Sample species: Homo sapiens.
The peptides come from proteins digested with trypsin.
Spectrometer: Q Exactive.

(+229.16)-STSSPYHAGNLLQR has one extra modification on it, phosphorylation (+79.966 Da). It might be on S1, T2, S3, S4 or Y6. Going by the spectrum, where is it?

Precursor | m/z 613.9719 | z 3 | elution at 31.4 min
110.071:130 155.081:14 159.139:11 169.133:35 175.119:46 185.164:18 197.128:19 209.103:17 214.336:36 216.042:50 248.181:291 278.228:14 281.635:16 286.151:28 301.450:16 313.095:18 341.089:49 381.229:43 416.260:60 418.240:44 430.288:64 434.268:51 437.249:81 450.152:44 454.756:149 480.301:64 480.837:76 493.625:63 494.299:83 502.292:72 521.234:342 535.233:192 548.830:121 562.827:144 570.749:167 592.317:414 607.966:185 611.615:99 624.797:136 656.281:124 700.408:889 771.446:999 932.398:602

Localized to Y6: (+229.16)-STSSPY(+79.97)HAGNLLQR. Placement on Y6 fits b4 at 592.317 and y10++ at 624.797; placement on S4 does not. Putting the modification on Y6 matches b4 at 592.317 and y10++ at 624.797; putting it on S3 does not. Placement on Y6 fits b4 at 592.317 and y10++ at 624.797; placement on T2 does not.

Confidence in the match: near certain, 99%
Peak labels:
mz,ion
771.446,y7
700.408,y6
932.398,b6
592.317,b4
535.233,b7++
607.966,p-H2O+++
570.749,b8++
454.756,y8++
624.797,y10++
110.071,Imm-H
656.281,b10++
416.260,y3
216.042,Imm-Y(ph)
341.089,internal PY(+79.97)
175.119,y1
286.151,y2-NH3
313.095,internal PY(+79.97)-CO
209.103,internal HA